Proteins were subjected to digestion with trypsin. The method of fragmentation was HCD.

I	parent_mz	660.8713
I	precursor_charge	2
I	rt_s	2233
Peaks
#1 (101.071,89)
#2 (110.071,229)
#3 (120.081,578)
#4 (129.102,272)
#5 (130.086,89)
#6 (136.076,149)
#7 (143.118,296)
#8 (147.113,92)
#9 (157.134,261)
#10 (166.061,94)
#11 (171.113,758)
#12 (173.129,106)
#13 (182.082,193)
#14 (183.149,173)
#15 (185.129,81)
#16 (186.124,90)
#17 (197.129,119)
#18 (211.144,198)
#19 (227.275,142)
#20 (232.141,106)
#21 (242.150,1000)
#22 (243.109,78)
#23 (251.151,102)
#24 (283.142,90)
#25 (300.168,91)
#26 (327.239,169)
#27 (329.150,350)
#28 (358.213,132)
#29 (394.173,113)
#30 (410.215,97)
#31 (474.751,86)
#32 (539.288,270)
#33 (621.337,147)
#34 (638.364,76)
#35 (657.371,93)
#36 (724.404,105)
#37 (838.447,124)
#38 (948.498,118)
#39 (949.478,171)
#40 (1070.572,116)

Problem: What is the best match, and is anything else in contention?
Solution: VAAIQNGKPIFY
How sure: near certain, 99%

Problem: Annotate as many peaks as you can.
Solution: imm. Q = 101.071 | imm. F = 120.081 | imm. Y = 136.076 | a2 = 143.118 | internal AI-CO = 157.134 | b2 = 171.113 | y1 = 182.082 | internal PI-CO = 183.149 | internal AI = 185.129 | internal GK = 186.124 | internal PI = 211.144 | b3 = 242.150 | internal QN = 243.109 | internal NGK = 300.168 | y2 = 329.150 | internal PIF = 358.213 | y4 = 539.288 | y6 = 724.404 | y7 = 838.447 | y8-NH3 = 949.478

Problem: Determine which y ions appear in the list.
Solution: y1, y2, y4, y6 and y7.